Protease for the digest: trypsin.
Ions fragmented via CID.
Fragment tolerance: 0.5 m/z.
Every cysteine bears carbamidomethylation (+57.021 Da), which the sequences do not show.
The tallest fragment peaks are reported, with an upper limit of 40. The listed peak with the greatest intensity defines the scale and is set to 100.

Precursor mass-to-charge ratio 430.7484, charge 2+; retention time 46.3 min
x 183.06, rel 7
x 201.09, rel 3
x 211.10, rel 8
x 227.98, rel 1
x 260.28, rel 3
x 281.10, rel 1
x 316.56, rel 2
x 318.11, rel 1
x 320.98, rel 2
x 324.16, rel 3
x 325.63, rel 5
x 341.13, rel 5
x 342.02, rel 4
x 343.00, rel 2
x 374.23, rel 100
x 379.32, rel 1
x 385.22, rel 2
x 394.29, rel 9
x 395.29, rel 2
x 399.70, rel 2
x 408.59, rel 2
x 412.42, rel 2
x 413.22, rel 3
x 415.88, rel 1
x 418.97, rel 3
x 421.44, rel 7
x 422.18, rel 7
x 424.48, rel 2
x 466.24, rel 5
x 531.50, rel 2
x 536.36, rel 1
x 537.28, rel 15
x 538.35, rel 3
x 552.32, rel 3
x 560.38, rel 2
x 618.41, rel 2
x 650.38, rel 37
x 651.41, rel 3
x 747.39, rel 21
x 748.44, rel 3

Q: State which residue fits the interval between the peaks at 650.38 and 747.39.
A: Gap of 97.01 observed, consistent with residue mass 97.05 for proline (P).

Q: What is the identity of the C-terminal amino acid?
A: Lysine [K].

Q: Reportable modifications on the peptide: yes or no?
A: Negative.

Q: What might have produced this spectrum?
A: LPIASMTK
Match confidence: very strong

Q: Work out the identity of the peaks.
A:
183.06: a2
211.10: b2
324.16: b3
325.63: y6 2+
374.23: y7 2+
395.29: b4
466.24: y4
537.28: y5
538.35: y5 13C
650.38: y6
651.41: y6 13C
747.39: y7
748.44: y7 13C

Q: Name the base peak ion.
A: m/z 374.23 is identified as y7 2+, representing the last 7 residues (PIASMTK), charge 2+.

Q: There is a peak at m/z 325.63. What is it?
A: Peak at m/z 325.63, assigned y6 2+: the last 6 residues (IASMTK), charge 2+.